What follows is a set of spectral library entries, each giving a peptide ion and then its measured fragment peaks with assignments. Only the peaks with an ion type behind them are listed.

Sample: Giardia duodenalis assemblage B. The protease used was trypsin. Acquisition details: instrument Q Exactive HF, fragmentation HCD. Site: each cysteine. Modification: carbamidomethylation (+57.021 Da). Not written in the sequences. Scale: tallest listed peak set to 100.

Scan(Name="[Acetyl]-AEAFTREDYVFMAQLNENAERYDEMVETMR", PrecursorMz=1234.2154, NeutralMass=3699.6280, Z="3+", ms2={314.135: (25, "b3"), 407.208: (54, "y3"), 665.294: (43, "y10(2+)"), 718.345: (10, "b6"), 766.357: (35, "y6"), 822.365: (33, "y13(2+)"), 895.405: (79, "y7"), 962.419: (100, "b8"), 1000.439: (11, "y16(2+)"), 1010.429: (9, "y8"), 1064.473: (15, "y17(2+)"), 1125.485: (15, "b9"), 1153.516: (49, "y28(3+)"), 1173.484: (14, "y9"), 1224.540: (29, "b10"), 1228.202: (26, "precursor-H2O(3+)"), 1228.537: (88, "precursor-NH3(3+)"), 1239.031: (9, "y20(2+)"), 1264.562: (11, "b21(2+)"), 1370.119: (70, "y22(2+)"), 1468.130: (24, "b24(2+)"), 1492.151: (10, "y24(2+)"), 1574.688: (10, "b26-NH3(2+)"), 1647.701: (28, "b27(2+)"), 1772.743: (10, "y14"), 1814.827: (12, "b15"), 2057.957: (17, "b17")})
Est. probability: 0.99